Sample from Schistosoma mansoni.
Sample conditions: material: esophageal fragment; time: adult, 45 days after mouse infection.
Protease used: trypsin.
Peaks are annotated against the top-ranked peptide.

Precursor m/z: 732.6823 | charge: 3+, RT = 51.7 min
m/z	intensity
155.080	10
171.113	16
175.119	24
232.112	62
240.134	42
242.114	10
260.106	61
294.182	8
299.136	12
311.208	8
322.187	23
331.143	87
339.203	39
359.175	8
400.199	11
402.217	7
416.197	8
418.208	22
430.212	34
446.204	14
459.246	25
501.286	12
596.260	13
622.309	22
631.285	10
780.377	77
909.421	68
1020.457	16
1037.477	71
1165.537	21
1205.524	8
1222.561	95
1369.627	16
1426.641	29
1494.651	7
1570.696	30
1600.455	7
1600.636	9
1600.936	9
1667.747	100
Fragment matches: {"175.12": "y1 +R", "322.19": "y2 +F", "459.25": "y3 +H", "622.31": "y4 +Y", "780.38": "y6 +GT", "909.42": "y7 +E", "1037.48": "y8 +Q", "1165.54": "y9 +Q", "1222.56": "y10 +G", "1369.63": "y11 +F", "1426.64": "y12 +G", "1570.70": "y14 +GS", "1667.75": "y15 +P", "171.11": "b2 +GI", "331.14": "b3 +C[+57.0215]", "430.21": "b4 +V", "446.20": "y7-H2O++", "1020.46": "y8-NH3", "1205.52": "y10-NH3", "402.22": "a4", "155.08": "internal-PG", "232.11": "internal-C[+57.0215]V-CO", "242.11": "internal-PGS", "260.11": "internal-C[+57.0215]V", "299.14": "internal-PGSG", "359.18": "internal-C[+57.0215]VV"}
Best candidate: GIC[+57.0215]VVPGSGFGQQEGTYHFR
Assignment confidence: 0.99
Competing matches: none found
Modified residues: carbamidomethylation on C3
Share of listed intensity explained: 82%
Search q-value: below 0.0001
Protein match: alanine transaminase (G4VPX8)
Position in protein: 433-452
Protein's organism: Schistosoma mansoni
Neutral mass: 2195.025 Da
Order not fixed by the main ion series: G1-I2, G7-S8, G15-T16